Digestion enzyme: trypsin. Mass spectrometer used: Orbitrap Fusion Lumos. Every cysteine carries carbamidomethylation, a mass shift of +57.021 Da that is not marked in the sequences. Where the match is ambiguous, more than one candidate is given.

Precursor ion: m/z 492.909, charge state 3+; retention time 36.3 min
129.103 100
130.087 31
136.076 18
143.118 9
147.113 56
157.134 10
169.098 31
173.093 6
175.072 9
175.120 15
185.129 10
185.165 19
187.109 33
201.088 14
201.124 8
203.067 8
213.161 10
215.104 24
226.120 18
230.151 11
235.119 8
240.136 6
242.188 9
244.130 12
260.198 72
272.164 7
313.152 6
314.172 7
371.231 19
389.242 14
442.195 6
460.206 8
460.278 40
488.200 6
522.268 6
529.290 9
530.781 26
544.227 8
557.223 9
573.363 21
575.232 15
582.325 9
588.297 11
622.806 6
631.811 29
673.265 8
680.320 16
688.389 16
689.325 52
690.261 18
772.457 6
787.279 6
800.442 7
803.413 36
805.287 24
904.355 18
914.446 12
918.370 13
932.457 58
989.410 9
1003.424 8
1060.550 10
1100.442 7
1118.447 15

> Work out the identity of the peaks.
129.103 [y1-H2O], 130.087 [y1-NH3], 147.113 [y1], 157.134 [internal IA-CO], 173.093 [internal AE-CO], 175.072 [internal DS-CO], 185.129 [internal IA], 187.109 [a2], 201.088 [internal AE], 203.067 [internal DS], 215.104 [b2], 242.188 [y2-H2O], 244.130 [internal DK], 260.198 [y2], 314.172 [internal IAE], 371.231 [y3-H2O], 389.242 [y3], 460.206 [internal SDKE], 460.278 [y4], 488.200 [internal DKED], 522.268 [y9-NH3²⁺], 530.781 [y9²⁺], 573.363 [y5], 588.297 [y10²⁺], 622.806 [y11-H2O²⁺], 631.811 [y11²⁺], 680.320 [y12-H2O²⁺], 688.389 [y6], 689.325 [y12²⁺], 803.413 [y7], 904.355 [b8], 914.446 [y8-H2O], 932.457 [y8], 1060.550 [y9]

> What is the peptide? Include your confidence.
* VDSDKEDDIAELK	high, 99%

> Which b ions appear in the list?
b2 and b8.